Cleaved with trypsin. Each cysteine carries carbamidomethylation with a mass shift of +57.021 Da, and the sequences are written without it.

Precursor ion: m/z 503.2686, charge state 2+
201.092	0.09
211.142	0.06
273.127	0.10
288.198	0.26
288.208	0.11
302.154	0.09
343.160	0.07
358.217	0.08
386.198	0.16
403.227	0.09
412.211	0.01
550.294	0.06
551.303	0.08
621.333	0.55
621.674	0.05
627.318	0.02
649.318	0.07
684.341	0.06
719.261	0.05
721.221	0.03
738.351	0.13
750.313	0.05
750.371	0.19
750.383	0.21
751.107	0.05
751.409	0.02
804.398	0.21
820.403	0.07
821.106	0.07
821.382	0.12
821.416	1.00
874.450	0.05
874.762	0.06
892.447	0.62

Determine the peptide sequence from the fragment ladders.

The precursor at m/z 503.2686 with charge 2+ has a neutral mass of 1004.523 Da.

y ladder, starting at 19.018 for water plus a proton, read from the C-terminus:
y2 288.208: +269.190 = maybe L/I + R; order not shown
y3 403.227: +115.019 = D
y4 550.294: +147.067 = F
y5 621.333: +71.039 = A
y6 750.383: +129.050 = E
y7 821.416: +71.033 = A
y8 892.447: +71.031 = A
The whole peptide (MH+) lies 113.08 above the last y ion, matching L/I

Partial sequence: LAAEAFD[269.190]. Mass does not tell L from I, so L stands for either.

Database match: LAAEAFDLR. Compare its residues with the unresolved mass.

LR accounts for the 269.190 gap (calc. 269.185).
Whole peptide: calculated 1004.529 Da, measured 1004.523.

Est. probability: 0.99
Marked peaks:
mz,ion
288.21,y2
343.16,int AAEA
386.20,y3-NH3
403.23,y3
550.29,y4
621.33,y5
750.38,y6
804.40,y7-NH3
821.42,y7
874.45,y8-H2O
892.45,y8